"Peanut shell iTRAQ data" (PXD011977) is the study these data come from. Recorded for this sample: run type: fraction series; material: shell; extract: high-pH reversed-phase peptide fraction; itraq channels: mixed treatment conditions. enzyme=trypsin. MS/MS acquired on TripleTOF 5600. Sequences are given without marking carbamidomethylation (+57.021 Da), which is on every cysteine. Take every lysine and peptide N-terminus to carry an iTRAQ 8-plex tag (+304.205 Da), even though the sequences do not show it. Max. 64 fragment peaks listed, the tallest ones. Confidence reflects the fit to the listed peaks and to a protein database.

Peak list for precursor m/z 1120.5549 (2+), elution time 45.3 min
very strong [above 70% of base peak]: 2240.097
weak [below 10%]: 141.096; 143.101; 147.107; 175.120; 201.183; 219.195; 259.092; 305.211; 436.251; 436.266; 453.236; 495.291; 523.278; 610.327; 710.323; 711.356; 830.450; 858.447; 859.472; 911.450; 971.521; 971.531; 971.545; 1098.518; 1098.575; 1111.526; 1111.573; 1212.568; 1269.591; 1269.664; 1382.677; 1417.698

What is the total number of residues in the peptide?
It has 17 residues.

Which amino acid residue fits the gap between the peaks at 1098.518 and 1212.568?
The separation is 114.050, consistent with asparagine (N) at residue mass 114.043.

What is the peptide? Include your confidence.
MSSTFIGNSTSIQEMFR, probability 90%

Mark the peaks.
175.120: y1 | 453.236: y3 | 710.323: y5 | 1098.518: y9 | 1212.568: y10 | 1269.591: y11 | 1382.677: y12 | 436.251: b1 | 523.278: b2 | 610.327: b3 | 711.356: b4 | 858.447: b5 | 971.521: b6 | 1417.698: b11 | 495.291: a2 | 1111.526: precursor-H2O²⁺ | 2240.097: precursor | 305.211: intact tag

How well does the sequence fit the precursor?
The mass error is +1.5 ppm, as the calculated m/z is 1120.5533.

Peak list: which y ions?
y1, y3, y5, y9, y10, y11 and y12.

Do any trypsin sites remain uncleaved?
No missed cleavages.

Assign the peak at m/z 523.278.
The signal at m/z 523.278 corresponds to b2, namely the first 2 residues (MS), charge 1+.